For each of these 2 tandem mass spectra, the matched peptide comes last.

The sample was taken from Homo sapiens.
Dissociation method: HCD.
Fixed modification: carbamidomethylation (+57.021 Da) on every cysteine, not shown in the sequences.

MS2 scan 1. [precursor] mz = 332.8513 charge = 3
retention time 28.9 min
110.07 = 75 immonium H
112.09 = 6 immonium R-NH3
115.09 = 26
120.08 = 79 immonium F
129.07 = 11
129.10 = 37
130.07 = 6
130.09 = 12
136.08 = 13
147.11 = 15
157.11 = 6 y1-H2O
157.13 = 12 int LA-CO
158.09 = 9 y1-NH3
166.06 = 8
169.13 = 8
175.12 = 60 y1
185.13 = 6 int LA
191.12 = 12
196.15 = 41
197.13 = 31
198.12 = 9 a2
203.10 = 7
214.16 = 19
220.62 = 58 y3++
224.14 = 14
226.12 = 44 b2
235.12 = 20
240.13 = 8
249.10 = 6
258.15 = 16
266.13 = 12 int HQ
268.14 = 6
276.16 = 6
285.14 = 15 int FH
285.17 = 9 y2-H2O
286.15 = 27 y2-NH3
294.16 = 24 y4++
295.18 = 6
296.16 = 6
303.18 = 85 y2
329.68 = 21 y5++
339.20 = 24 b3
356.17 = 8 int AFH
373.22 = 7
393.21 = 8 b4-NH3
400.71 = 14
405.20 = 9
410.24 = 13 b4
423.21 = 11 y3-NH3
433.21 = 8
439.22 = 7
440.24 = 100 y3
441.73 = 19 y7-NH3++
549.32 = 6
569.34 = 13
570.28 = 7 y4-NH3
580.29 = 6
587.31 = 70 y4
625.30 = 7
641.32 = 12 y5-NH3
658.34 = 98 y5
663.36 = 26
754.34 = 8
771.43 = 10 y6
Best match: PQLAFHQR [99%]
PTMs: none
Mass error: +2.0 ppm
Measured neutral mass: 995.532 Da

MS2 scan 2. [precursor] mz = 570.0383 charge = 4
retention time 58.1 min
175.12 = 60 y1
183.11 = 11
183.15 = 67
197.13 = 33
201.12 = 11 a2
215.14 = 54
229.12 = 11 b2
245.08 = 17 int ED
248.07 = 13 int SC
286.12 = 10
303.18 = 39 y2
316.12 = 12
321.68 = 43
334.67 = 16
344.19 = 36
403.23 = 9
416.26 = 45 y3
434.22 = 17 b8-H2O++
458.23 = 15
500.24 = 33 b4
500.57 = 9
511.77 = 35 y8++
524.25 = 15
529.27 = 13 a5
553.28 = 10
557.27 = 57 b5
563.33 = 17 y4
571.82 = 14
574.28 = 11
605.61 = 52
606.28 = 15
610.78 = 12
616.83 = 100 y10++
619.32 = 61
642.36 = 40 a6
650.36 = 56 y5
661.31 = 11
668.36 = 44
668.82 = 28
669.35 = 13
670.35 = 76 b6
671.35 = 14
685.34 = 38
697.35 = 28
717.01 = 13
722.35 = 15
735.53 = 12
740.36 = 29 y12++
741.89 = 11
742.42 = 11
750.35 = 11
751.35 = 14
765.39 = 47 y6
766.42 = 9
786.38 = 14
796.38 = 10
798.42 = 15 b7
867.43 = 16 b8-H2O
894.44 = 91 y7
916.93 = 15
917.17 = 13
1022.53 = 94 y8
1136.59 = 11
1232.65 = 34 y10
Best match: IDRN[Deamidated]GLQSCPIKEDSFLQR [99%]
PTMs: deamidation on N4
Mass error: +0.9 ppm
Measured neutral mass: 2276.124 Da